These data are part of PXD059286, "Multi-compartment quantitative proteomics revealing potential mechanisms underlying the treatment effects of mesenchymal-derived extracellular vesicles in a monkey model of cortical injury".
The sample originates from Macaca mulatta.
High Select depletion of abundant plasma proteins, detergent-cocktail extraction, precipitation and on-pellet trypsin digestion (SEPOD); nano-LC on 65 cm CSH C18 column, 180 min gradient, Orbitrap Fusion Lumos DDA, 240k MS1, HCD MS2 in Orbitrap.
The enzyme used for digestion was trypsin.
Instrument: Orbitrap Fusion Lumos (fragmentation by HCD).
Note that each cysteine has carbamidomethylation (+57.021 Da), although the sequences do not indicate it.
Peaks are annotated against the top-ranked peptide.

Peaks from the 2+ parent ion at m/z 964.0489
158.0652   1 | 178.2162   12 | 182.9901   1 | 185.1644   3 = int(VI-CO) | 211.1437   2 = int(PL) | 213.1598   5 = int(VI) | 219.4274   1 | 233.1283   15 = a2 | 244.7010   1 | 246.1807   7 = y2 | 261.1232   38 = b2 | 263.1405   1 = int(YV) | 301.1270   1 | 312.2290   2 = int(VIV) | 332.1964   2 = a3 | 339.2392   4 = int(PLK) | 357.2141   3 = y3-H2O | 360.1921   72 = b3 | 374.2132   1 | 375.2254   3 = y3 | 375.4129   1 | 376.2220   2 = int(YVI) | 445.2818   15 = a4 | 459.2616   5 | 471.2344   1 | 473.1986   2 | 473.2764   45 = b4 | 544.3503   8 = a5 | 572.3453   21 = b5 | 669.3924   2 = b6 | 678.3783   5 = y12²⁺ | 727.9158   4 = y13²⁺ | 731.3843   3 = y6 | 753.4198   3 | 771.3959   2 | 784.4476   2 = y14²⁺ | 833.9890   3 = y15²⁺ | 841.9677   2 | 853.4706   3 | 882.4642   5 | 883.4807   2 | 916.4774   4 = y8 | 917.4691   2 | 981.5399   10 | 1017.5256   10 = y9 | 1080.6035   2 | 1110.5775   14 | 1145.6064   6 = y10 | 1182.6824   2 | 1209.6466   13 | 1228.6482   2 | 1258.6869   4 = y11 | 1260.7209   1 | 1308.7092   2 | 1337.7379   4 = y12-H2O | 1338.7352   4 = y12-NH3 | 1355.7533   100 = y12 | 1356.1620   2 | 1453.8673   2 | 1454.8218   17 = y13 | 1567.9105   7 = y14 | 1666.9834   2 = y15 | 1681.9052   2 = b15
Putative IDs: {"PYVIVPLKTGQQEVEVK": 0.99}
Modifications: none; Elemental formula: C89H147N21O26; Share of listed intensity explained: 81%; Bonds covered: 11 of 16; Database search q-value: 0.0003; Neutral mass: 1926.083 Da